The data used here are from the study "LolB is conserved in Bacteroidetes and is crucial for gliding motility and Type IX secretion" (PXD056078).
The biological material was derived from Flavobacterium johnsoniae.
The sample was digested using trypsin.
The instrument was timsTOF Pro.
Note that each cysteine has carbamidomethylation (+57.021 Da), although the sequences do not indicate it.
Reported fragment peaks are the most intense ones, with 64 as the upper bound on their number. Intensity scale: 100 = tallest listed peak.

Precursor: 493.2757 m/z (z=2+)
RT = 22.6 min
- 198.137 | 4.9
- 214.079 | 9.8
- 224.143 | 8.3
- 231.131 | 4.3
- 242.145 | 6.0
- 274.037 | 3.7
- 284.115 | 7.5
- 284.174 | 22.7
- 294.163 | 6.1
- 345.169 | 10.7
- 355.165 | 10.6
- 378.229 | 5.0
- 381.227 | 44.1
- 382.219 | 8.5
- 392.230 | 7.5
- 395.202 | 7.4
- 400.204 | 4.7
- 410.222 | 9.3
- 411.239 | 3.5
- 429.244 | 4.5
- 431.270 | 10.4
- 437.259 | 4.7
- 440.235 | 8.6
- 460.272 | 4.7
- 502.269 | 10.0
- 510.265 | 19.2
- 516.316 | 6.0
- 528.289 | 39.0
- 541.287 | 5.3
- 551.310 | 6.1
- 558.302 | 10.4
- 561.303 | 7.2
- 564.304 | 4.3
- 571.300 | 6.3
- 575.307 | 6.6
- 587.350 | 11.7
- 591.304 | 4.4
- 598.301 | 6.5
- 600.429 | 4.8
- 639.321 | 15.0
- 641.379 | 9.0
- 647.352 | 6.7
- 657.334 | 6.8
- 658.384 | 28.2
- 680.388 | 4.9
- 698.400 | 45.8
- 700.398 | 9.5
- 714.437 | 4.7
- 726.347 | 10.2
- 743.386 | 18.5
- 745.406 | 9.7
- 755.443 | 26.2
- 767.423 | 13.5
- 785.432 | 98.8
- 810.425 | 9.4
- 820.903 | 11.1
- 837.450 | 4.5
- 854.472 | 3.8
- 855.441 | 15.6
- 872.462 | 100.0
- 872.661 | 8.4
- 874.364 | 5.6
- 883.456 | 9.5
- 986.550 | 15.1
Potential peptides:
* ISSGIFPHK - 99%
Modified residues: none
Chemical formula: C46H72N12O12
Theoretical neutral mass: 984.5393 Da
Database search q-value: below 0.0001
Labelled peaks:
284.17	y2
381.23	y3
528.29	y4
641.38	y5
698.40	y6
785.43	y7
872.46	y8
767.42	y7-H2O
855.44	y8-NH3